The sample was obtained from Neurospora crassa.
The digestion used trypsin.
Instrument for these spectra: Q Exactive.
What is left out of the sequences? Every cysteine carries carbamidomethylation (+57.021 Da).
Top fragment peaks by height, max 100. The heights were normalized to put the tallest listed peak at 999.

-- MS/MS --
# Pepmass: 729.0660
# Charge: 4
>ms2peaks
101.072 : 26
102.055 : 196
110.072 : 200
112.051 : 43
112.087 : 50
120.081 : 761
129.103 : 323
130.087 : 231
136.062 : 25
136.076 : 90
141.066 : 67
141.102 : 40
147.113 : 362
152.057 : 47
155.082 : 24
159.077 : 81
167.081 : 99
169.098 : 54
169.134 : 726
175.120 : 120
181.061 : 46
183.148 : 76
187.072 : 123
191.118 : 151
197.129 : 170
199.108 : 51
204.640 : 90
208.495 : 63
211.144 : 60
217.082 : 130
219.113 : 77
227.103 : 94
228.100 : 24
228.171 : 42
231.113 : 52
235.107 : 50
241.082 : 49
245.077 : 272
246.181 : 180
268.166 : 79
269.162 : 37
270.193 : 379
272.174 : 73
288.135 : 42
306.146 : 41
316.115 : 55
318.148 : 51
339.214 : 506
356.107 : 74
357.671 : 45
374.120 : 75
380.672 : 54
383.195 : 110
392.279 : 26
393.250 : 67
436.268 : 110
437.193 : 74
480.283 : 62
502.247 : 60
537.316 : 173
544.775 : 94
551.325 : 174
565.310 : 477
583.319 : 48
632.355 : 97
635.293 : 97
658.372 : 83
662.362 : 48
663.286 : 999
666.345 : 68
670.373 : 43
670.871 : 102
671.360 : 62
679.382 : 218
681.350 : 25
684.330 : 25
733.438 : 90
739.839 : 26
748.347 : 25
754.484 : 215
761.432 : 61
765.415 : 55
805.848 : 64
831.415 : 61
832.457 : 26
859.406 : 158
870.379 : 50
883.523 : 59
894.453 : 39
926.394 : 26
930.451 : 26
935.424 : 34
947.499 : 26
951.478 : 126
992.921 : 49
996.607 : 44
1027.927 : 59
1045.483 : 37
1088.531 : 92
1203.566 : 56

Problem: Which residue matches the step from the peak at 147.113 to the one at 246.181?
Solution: The interval measures 99.068 and matches valine (V), residue mass 99.068.

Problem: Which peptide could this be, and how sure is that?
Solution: {"RLS(ph)PEPVADEEDEYDHGEVDASFVK": 0.99}

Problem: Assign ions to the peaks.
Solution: 102.055 [immonium E], 110.072 [immonium H], 112.087 [immonium R-NH3], 120.081 [immonium F], 129.103 [y1-H2O], 130.087 [y1-NH3], 136.076 [immonium Y], 141.066 [int. AS-H2O], 147.113 [y1], 159.077 [int. AS], 187.072 [int. AD], 197.129 [y3(2+)], 199.108 [int. PE-CO], 217.082 [int. DE-CO], 227.103 [int. PE], 228.171 [y2-H2O], 235.107 [int. SF], 245.077 [int. DE], 246.181 [y2], 268.166 [int. PVA], 270.193 [b2], 288.135 [int. ASF-H2O], 306.146 [int. ASF], 316.115 [int. ADE], 339.214 [b3-H3PO4], 356.107 [int. DEE-H2O], 374.120 [int. DEE], 380.672 [b6(2+)], 383.195 [int. PVAD], 393.250 [y3], 436.268 [b4-H3PO4], 437.193 [b3], 480.283 [y4], 544.775 [y10(2+)], 551.325 [y5], 565.310 [b5-H3PO4], 635.293 [a5], 662.362 [b6-H3PO4], 663.286 [b5], 666.345 [y6], 739.839 [y13-NH3(2+)], 748.347 [y13(2+)], 761.432 [b7-H3PO4], 765.415 [y7], 805.848 [y14(2+)], 831.415 [a7], 832.457 [b8-H3PO4], 859.406 [b7], 870.379 [y15(2+)], 894.453 [y8], 926.394 [y16-NH3(2+)], 930.451 [b8], 947.499 [b9-H3PO4], 951.478 [y9], 1027.927 [y18(2+)], 1045.483 [b9], 1088.531 [y10], 1203.566 [y11]

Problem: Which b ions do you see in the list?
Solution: b2, b3, b5, b6, b7, b8 and b9.

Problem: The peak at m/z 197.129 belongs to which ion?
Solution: The peak at m/z 197.129 is the ion y3(2+), which here means the last 3 residues (FVK), charge 2+.

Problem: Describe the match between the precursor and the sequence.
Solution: Compared with the calculated m/z (729.0670), the error amounts to -1.4 ppm.

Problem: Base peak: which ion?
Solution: The peak at m/z 663.286 is the ion b5, which here means the first 5 residues (RLSPE), charge 1+.